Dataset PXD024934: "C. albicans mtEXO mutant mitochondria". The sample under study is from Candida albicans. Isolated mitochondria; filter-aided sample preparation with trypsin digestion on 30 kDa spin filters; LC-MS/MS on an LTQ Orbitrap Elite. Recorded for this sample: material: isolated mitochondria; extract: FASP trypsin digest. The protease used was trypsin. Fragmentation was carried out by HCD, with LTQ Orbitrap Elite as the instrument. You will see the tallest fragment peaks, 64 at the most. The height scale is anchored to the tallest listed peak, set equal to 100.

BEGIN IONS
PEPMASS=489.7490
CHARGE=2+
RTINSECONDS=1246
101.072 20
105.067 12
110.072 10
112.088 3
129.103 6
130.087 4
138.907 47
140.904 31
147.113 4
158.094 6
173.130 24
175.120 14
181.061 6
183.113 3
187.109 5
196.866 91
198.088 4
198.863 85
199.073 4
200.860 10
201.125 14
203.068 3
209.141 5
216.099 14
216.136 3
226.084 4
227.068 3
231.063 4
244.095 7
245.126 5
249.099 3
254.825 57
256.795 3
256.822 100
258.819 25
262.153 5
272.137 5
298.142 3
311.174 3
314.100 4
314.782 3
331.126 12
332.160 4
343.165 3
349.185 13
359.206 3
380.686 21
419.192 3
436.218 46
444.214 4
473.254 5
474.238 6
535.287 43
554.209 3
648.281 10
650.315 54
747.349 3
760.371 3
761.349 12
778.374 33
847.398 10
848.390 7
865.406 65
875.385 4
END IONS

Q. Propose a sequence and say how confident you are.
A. ISQDVSSSR - 99%

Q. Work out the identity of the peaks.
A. {"Imm-Q": 101.072, "Imm-R-NH3": 112.088, "y1-NH3": 158.094, "a2": 173.130, "y1": 175.120, "b2-H2O": 183.113, "b2": 201.125, "y2-NH3": 245.126, "y2": 262.153, "b3-H2O": 311.174, "int. SQD": 331.126, "y3-NH3": 332.160, "int. QDV": 343.165, "y3": 349.185, "y7-H2O^2+": 380.686, "y4-NH3": 419.192, "y4": 436.218, "b4": 444.214, "y5": 535.287, "y6": 650.315, "y7-H2O": 760.371, "y7-NH3": 761.349, "y7": 778.374, "y8-H2O": 847.398, "y8": 865.406}

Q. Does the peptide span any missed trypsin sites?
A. It has none.